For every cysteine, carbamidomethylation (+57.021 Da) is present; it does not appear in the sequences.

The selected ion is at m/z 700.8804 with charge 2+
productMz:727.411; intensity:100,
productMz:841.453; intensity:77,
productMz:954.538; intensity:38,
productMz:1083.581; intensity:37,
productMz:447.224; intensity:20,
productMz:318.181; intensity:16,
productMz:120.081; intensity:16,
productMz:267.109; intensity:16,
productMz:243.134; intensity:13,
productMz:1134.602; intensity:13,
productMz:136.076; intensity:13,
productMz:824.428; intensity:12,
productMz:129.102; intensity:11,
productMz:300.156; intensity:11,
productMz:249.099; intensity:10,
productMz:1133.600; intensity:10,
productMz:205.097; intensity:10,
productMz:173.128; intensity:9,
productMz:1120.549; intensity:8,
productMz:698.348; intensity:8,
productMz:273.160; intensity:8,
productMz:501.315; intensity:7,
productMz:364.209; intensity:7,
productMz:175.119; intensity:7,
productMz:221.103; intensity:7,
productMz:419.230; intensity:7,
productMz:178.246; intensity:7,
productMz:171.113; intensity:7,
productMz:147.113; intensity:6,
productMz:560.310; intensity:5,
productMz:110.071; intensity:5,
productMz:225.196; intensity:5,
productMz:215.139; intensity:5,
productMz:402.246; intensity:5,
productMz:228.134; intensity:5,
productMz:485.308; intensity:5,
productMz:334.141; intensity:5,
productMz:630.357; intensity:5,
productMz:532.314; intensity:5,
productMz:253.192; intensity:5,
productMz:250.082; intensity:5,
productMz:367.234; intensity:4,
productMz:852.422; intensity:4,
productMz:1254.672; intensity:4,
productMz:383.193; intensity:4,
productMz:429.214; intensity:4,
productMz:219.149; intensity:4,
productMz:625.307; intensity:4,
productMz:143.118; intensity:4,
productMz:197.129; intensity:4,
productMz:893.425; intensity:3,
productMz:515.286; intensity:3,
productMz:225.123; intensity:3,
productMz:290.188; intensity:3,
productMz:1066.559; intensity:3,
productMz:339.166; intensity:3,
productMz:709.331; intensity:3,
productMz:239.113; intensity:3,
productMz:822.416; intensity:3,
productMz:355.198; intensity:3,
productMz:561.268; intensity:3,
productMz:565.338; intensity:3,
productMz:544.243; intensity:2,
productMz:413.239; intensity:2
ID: FGIEINPEVNIR
P(correct): 99%
Modifications: none
Elemental formula: C63H101N17O19
Calculated monoisotopic mass: 1399.7460 Da
Precursor mass error: +0.2 ppm
Matched intensity: 67%
Backbone bonds with an ion: 9 of 11
Protein: UDP-N-acetylenolpyruvoylglucosamine reductase (murB, A0A2A6EDX8)
Location: 323-334
Protein's organism: Prevotella intermedia
Measured neutral mass: 1399.746 Da
Residues the ladder does not order: F1-G2, N10-I11
Fragment annotation:
m/z 175.119: y1 +R
m/z 402.246: y3 +NI
m/z 501.315: y4 +V
m/z 630.357: y5 +E
m/z 727.411: y6 +P
m/z 364.209: y6(2+)
m/z 841.453: y7 +N
m/z 954.538: y8 +I
m/z 1083.581: y9 +E
m/z 205.097: b2 +FG
m/z 318.181: b3 +I
m/z 447.224: b4 +E
m/z 560.310: b5 +I
m/z 824.428: y7-17
m/z 1066.559: y9-17
m/z 429.214: b4-18
m/z 290.188: a3
m/z 419.230: a4
m/z 532.314: a5
m/z 143.118: int GI-28
m/z 171.113: int GI
m/z 215.139: int IE-28
m/z 225.123: int IE-18
m/z 228.134: int IN
m/z 243.134: int IE
m/z 300.156: int GIE
m/z 413.239: int GIEI
m/z 120.081: Imm-F

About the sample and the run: Derived from Prevotella intermedia ATCC 25611 = DSM 20706. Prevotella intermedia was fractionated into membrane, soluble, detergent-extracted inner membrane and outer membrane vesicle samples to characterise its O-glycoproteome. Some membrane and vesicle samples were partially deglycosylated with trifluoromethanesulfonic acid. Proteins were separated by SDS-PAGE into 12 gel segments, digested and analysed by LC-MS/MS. Digestion was done with trypsin. The measurements were made on Orbitrap Fusion Lumos.